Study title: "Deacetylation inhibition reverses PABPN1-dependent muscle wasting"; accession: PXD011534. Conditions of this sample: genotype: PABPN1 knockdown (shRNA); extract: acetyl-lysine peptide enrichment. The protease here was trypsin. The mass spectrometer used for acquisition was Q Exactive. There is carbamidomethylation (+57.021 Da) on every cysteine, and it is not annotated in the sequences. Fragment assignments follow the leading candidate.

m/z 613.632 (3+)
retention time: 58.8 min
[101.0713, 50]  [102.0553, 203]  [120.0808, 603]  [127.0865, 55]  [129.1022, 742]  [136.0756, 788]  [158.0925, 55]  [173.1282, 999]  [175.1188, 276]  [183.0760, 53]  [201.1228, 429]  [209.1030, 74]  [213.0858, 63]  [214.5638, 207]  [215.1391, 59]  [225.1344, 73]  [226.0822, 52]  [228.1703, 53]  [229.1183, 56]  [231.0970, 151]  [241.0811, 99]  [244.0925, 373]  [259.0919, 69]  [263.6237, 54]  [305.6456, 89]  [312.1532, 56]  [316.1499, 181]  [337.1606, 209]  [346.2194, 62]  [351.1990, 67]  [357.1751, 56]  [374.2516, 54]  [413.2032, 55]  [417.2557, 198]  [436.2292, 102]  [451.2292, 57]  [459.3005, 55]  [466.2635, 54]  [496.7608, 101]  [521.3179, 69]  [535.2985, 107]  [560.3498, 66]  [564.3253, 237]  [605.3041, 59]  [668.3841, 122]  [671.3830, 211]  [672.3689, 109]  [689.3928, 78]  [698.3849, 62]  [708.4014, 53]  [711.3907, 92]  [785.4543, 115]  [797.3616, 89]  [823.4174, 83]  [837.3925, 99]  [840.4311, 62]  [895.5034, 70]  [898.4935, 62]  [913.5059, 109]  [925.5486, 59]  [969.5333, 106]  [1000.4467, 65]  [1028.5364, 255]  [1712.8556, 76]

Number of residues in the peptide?
Residues: 15.

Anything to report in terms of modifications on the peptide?
Modified: yes (carbamylation on K14).

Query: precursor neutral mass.
Take the m/z, subtract 1.00728, multiply what remains by 3, and you get 1837.874 Da.

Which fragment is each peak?
175.12  y1
346.22  y2
417.26  y3
564.33  y4
711.39  y5
840.43  y6
209.10  b2
337.16  b3
436.23  b4
535.30  b5
158.09  y1-NH3
101.07  immonium Q
102.06  immonium E
120.08  immonium F
136.08  immonium Y

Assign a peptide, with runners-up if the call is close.
AHQVVEDGYEFFAK(+43.01)R [90%]